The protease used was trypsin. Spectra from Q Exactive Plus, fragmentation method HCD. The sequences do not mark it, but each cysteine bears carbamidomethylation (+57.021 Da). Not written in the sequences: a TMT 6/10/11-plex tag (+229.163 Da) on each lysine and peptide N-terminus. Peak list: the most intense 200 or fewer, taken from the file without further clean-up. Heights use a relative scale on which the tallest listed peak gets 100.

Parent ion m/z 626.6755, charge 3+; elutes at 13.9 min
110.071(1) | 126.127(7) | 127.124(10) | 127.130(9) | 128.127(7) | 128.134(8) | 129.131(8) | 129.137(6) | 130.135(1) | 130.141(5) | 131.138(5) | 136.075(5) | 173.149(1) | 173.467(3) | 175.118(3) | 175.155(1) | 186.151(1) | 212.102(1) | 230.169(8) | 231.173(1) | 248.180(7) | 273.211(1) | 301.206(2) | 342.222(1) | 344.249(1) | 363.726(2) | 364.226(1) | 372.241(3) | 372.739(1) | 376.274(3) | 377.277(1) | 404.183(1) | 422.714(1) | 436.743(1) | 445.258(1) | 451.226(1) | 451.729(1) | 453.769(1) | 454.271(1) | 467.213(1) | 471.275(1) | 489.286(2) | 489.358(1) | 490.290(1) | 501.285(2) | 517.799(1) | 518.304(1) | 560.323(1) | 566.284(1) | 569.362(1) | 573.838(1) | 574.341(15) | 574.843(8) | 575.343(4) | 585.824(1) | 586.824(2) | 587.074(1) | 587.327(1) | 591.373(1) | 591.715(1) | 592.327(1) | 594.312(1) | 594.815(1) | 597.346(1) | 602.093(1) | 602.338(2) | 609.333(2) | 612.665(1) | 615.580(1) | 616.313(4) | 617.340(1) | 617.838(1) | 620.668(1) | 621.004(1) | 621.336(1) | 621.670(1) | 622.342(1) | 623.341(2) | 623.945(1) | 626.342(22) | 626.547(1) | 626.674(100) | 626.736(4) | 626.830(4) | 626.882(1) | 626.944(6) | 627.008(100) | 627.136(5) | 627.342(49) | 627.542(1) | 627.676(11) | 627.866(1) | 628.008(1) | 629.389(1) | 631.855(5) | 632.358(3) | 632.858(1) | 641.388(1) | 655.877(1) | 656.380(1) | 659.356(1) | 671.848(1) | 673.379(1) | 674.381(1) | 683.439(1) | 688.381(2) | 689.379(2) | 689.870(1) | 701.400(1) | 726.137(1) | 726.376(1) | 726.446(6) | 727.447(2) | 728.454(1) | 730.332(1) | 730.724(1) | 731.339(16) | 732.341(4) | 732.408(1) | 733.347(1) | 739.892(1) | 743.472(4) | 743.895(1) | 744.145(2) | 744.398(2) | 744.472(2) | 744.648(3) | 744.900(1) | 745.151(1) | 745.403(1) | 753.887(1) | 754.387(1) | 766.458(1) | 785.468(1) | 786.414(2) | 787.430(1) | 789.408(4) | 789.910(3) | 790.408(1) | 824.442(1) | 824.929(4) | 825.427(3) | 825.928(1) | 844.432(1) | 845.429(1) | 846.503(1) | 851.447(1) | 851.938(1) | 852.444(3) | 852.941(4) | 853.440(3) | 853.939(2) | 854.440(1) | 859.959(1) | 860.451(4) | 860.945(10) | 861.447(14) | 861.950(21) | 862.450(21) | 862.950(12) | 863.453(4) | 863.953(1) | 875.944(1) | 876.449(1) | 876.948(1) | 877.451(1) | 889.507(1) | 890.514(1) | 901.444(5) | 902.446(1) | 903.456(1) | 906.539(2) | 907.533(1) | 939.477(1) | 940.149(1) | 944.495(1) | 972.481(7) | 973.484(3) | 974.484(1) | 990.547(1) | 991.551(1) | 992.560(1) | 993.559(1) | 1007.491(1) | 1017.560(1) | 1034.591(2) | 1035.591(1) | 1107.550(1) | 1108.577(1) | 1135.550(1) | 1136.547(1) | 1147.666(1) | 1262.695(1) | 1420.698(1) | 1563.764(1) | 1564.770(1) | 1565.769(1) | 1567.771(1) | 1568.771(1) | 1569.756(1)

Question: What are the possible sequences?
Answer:
1. AAEDDLGAYPNKR, secure, 99%

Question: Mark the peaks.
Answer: 126.127 = tag reporter; 127.124 = tag reporter; 127.130 = tag reporter; 128.127 = tag reporter; 128.134 = tag reporter; 129.131 = tag reporter; 129.137 = tag reporter; 130.135 = tag reporter; 130.141 = tag reporter; 131.138 = tag reporter; 136.075 = Imm-Y; 175.118 = y1; 212.102 = int PN; 230.169 = whole tag; 231.173 = whole tag 13C; 273.211 = a1; 301.206 = b1; 344.249 = a2; 363.726 = y4-NH3++; 364.226 = y4-NH3++ 13C; 372.241 = b2; 445.258 = y5-NH3++; 453.769 = y5++; 454.271 = y5++ 13C; 489.286 = y6++; 501.285 = b3; 517.799 = y7++; 518.304 = y7++ 13C; 569.362 = int PNK; 574.341 = y8++; 574.843 = y8++ 13C; 575.343 = y8++ 13C2; 616.313 = b4; 620.668 = p-H2O+++; 621.004 = p-NH3+++; 621.336 = p-NH3+++ 13C; 621.670 = p-NH3+++ 13C2; 623.341 = y9-NH3++; 626.674 = p+++; 629.389 = y3-NH3; 631.855 = y9++; 632.358 = y9++ 13C; 632.858 = y9++ 13C2; 726.446 = y4-NH3; 727.447 = y4-NH3 13C; 728.454 = y4-NH3 13C2; 731.339 = b5; 732.341 = b5 13C; 733.347 = b5 13C2; 743.472 = y4; 753.887 = y11++; 754.387 = y11++ 13C; 789.408 = y12++; 789.910 = y12++ 13C; 790.408 = y12++ 13C2; 844.432 = b6; 845.429 = b6 13C; 852.444 = b12++; 852.941 = b12++ 13C; 853.440 = b12++ 13C2; 853.939 = b12++ 13C3; 889.507 = y5-NH3; 890.514 = y5-NH3 13C; 901.444 = b7; 902.446 = b7 13C; 903.456 = b7 13C2; 906.539 = y5; 972.481 = b8; 973.484 = b8 13C; 974.484 = b8 13C2; 1017.560 = y7-NH3; 1034.591 = y7; 1035.591 = y7 13C; 1107.550 = a9; 1135.550 = b9; 1136.547 = b9 13C; 1147.666 = y8; 1262.695 = y9

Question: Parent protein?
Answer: Uncharacterized protein (CTHT_0005410, G0RY48, Chaetomium thermophilum), residues 395 to 407.

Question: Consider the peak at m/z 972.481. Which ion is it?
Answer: The signal at m/z 972.481 is annotated b8: the first 8 residues (AAEDDLGA), charge 1+.

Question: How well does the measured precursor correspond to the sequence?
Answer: The theoretical m/z is 626.6756, which gives an error of -0.1 ppm.